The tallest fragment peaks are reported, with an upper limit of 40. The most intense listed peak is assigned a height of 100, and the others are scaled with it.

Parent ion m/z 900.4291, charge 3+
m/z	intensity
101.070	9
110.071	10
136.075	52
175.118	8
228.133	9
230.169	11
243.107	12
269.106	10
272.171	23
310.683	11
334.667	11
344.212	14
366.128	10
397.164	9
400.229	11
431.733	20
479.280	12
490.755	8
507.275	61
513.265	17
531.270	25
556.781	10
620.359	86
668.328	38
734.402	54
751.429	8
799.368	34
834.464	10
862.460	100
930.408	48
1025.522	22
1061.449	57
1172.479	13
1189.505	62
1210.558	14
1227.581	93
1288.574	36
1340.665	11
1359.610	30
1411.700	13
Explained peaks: [(175.12, "y1"), (272.17, "y2"), (400.23, "y3"), (531.27, "y4"), (668.33, "y5"), (334.67, "y5++"), (799.37, "y6"), (930.41, "y7"), (1061.45, "y8"), (1189.51, "y9"), (1288.57, "y10"), (1359.61, "y11"), (344.21, "b1"), (507.28, "b2"), (620.36, "b3"), (734.40, "b4"), (862.46, "b5"), (1025.52, "b6"), (1227.58, "b8"), (1340.67, "b9"), (1411.70, "b10"), (1172.48, "y9-NH3"), (1210.56, "b8-NH3"), (479.28, "a2"), (834.46, "a5"), (228.13, "int(IN)"), (243.11, "int(NQ)"), (269.11, "int(MH)"), (366.13, "int(YSD)"), (397.16, "int(HMQ)"), (101.07, "immonium Q"), (110.07, "immonium H"), (136.08, "immonium Y"), (230.17, "intact tag")]
Hits:
  (tmt)-NYINQYSDIAVQMMMHMQPR, 0.99
Modified residues: a TMT 6/10/11-plex tag on the N-terminus
Chemical formula: C113[13C]4H184N31[15N]O33S4
Bond coverage: 18 of 19
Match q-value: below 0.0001
Protein's organism: Felis catus
Measured neutral mass: 2698.265 Da
Stretches of unproven order: S7-D8

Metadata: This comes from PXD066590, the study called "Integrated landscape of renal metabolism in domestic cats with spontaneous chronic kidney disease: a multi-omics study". Sample organism: Felis catus. Sample conditions: material: kidney cortex. Protease used: trypsin. Measured on Orbitrap Fusion Lumos.